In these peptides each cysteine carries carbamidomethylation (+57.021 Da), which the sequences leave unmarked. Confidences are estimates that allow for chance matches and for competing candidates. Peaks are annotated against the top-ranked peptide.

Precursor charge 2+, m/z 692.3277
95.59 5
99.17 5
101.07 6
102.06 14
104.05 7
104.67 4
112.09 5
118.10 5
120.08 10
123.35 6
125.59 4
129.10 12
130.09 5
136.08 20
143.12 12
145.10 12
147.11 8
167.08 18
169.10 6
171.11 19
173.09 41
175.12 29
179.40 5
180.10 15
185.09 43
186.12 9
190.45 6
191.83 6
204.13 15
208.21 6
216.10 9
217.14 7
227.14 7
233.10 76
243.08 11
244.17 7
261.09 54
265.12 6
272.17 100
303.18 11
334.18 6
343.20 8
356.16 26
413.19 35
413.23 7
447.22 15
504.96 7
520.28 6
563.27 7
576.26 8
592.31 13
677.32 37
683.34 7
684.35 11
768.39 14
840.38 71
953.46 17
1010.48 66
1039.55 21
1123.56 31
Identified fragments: 147.11 y1 | 204.13 y2 | 447.22 y4 | 576.26 y5 | 677.32 y6 | 840.38 y7 | 953.46 y8 | 1010.48 y9 | 1123.56 y10 | 261.09 b2 | 129.10 y1-H2O | 130.09 y1-NH3 | 186.12 y2-H2O | 243.08 b2-H2O | 356.16 b3-H2O | 413.19 b4-H2O | 102.06 a1 | 233.10 a2 | 143.12 internal-LG-CO | 171.11 internal-LG | 265.12 internal-YT | 334.18 internal-GLY | 104.05 immonium M | 136.08 immonium Y
Rank 1: EMLGLYTENEGK
Confidence: firm, 99%
Modifications: none
Error: +1.5 ppm
Protein: Heat shock 70 kDa protein 4 (Hspa4, Q571M2)
Position in protein: 682-693
Organism: Mus musculus
Order not fixed by the main ion series: E1-M2, N9-E10

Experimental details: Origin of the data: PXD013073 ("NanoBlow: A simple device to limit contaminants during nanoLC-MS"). Species of origin: Mus musculus. The sample: material: brain tryptic digest; dose: 100 ng peptide injected. The digestion used trypsin. Fragmentation by HCD; spectra measured on Q Exactive.